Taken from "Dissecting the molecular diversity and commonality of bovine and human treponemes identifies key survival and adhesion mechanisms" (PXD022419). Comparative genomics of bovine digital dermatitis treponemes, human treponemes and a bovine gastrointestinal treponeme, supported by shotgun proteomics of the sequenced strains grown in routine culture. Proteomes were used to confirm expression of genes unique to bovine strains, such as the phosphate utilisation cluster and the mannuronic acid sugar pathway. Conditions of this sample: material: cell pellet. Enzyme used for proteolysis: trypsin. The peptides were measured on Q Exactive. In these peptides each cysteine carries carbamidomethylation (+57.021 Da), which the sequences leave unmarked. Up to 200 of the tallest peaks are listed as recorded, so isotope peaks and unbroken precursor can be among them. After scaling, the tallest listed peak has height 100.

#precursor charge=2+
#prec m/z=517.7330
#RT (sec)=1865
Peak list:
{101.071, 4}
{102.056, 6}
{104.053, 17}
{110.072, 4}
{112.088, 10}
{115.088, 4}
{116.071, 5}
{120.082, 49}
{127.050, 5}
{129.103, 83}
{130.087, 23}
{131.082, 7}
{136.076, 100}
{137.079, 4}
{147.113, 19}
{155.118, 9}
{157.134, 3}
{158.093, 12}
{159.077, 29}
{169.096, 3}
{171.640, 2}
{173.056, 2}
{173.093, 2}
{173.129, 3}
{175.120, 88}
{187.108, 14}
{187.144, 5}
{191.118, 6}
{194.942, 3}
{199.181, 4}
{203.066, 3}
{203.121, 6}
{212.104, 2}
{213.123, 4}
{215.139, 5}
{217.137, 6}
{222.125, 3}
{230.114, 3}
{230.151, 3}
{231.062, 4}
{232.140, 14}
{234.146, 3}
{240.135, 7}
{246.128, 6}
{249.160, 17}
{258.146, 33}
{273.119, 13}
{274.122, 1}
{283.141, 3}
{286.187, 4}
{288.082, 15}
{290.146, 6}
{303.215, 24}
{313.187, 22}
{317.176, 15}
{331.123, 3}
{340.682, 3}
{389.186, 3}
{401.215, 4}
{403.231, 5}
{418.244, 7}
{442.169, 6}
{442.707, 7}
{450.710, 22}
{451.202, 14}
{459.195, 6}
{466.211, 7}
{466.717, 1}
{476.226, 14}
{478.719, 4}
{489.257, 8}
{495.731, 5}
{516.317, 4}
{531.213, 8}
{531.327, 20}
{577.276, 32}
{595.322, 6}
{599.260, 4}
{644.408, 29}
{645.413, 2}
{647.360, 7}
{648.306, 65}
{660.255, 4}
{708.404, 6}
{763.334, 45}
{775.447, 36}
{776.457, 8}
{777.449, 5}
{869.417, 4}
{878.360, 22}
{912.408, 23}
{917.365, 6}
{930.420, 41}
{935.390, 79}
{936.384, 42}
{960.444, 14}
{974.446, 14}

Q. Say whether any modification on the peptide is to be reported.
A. No.

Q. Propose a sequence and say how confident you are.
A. VGDDATWDR
How sure: firm, 99%
Close rivals: n/a

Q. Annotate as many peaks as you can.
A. 175.120 -> y1, 290.146 -> y2, 476.226 -> y3, 577.276 -> y4, 648.306 -> y5, 763.334 -> y6, 878.360 -> y7, 935.390 -> y8, 158.093 -> y1-NH3, 273.119 -> y2-NH3, 459.195 -> y3-NH3, 917.365 -> y8-H2O, 129.103 -> a2, 288.082 -> internal GDD, 112.088 -> immonium R-NH3, 274.122 -> y2-NH3 iso1
Apparently also in the isolation window: TGVMLIDRK [z=2] - 147.113 -> y1, 159.077 -> b2, 258.146 -> b3, 303.215 -> y2, 389.186 -> b4, 418.244 -> y3, 531.327 -> y4, 644.408 -> y5, 775.447 -> y6